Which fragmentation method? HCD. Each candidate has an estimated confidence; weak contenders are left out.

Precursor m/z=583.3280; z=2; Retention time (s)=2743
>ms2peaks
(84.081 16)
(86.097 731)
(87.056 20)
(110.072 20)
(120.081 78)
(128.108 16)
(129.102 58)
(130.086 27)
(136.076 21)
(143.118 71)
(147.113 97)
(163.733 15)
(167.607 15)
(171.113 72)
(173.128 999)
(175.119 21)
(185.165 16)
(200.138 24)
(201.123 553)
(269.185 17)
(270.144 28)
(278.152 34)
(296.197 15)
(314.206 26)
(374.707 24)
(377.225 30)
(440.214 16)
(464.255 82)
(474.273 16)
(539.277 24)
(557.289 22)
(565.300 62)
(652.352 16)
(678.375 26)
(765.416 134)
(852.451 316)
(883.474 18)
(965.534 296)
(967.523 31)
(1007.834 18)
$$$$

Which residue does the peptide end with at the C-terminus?
Lysine, i.e. K.

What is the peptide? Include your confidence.
SILSSLTSVMK (99%)

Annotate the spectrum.
84.08 = imm. K-NH3 | 86.10 = imm. L/I | 129.10 = y1-H2O+ | 130.09 = y1-NH3+ | 147.11 = y1+ | 173.13 = a2+ | 201.12 = b2+ | 278.15 = y2+ | 296.20 = b3-H2O+ | 314.21 = b3+ | 377.23 = y3+ | 464.26 = y4+ | 565.30 = y5+ | 765.42 = y7+ | 852.45 = y8+ | 965.53 = y9+

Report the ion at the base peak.
The peak at m/z 173.128 comes from a2+, that is, the first 2 residues (SI), charge 1+, minus CO.